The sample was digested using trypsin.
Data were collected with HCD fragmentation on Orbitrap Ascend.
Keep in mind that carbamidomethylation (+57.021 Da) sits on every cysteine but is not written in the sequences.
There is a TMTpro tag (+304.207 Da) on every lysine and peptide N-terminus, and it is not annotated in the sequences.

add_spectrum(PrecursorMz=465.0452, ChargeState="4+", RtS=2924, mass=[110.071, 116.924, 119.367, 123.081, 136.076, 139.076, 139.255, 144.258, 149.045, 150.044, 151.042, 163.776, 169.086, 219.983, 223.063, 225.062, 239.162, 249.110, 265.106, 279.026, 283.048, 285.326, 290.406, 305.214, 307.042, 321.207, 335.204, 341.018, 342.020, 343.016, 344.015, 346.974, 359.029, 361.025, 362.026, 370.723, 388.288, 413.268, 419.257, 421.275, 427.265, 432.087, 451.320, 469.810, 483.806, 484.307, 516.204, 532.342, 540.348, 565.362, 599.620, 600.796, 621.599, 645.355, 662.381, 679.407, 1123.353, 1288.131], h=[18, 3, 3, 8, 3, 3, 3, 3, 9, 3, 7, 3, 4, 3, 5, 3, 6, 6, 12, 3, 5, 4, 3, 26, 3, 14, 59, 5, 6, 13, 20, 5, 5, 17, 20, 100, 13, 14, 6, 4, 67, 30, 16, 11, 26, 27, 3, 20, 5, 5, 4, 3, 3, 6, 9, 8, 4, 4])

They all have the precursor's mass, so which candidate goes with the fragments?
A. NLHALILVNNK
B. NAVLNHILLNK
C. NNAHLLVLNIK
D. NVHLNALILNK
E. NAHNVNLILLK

(A)
Matching the b and y ions to the spectrum gives 10 for A, 3 for B, 2 for C, 3 for D and 2 for E.

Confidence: secure, 99%
Fragment ions: {"imm. H": 110.071, "cleaved tag": 305.214, "b3^2": 335.204, "b4^2": 370.723, "b1": 419.257, "b5^2": 427.265, "y1": 451.320, "b6^2": 483.806, "b6^2+i": 484.307, "b2": 532.342, "b7^2": 540.348, "y2": 565.362, "y3-17": 662.381, "y3": 679.407}